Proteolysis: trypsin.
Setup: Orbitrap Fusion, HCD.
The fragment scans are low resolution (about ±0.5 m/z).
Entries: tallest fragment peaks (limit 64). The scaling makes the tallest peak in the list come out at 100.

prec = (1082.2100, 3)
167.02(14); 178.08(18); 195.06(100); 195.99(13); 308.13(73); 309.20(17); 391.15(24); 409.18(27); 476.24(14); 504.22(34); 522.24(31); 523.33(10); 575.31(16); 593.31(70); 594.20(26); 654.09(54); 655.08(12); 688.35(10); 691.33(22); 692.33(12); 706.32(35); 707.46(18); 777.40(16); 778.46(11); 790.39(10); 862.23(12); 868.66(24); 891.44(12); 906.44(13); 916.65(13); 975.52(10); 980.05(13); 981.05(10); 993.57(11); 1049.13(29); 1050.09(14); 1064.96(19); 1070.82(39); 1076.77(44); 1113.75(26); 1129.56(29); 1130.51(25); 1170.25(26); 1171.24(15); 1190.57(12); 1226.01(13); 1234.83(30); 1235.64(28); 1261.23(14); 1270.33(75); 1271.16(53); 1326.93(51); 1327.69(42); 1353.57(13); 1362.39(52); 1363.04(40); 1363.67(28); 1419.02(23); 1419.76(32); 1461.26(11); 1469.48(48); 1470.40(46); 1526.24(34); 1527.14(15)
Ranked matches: {"GHLTLAIAELESGDDHSAQAVHTTVSQSLEK": "near certain"}
Modifications: none; Formula: C137H222N40O51; Mass error: +2.3 ppm; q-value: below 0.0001; Neutral mass: 3243.608 Da; Order taken from the database: G1-H2, S12-D15, H16-V21, H22-T23, S26-Q27, S28-K31
Peak identities:
167.02(14) a2; 178.08(18) ?; 195.06(100) b2; 195.99(13) ?; 308.13(73) b3; 309.20(17) ?; 391.15(24) b4-H2O; 409.18(27) b4; 476.24(14) y4; 504.22(34) b5-H2O; 522.24(31) b5; 523.33(10) b5 M+1; 575.31(16) ?; 593.31(70) b6; 594.20(26) b6 M+1; 654.09(54) ?; 655.08(12) ?; 688.35(10) b7-H2O; 691.33(22) y6; 692.33(12) y6 M+1; 706.32(35) b7 or b21+++; 707.46(18) ?; 777.40(16) b8; 778.46(11) ?; 790.39(10) y7; 862.23(12) y16++; 868.66(24) ?; 891.44(12) y8; 906.44(13) b9; 916.65(13) ?; 975.52(10) y9-NH3; 980.05(13) y28+++; 981.05(10) ?; 993.57(11) ?; 1049.13(29) y20++; 1050.09(14) ?; 1064.96(19) ?; 1070.82(39) ?; 1076.77(44) ?; 1113.75(26) y21++; 1129.56(29) y10; 1130.51(25) y10 M+1; 1170.25(26) y22++; 1171.24(15) ?; 1190.57(12) ?; 1226.01(13) y23-NH3++ or y23-H2O++; 1234.83(30) y23++; 1235.64(28) ?; 1261.23(14) y24-H2O++; 1270.33(75) y24++; 1271.16(53) ?; 1326.93(51) y25++; 1327.69(42) ?; 1353.57(13) ?; 1362.39(52) y26++; 1363.04(40) ?; 1363.67(28) ?; 1419.02(23) y27++; 1419.76(32) b28-H2O++; 1461.26(11) ?; 1469.48(48) y28++; 1470.40(46) ?; 1526.24(34) y29++; 1527.14(15) ?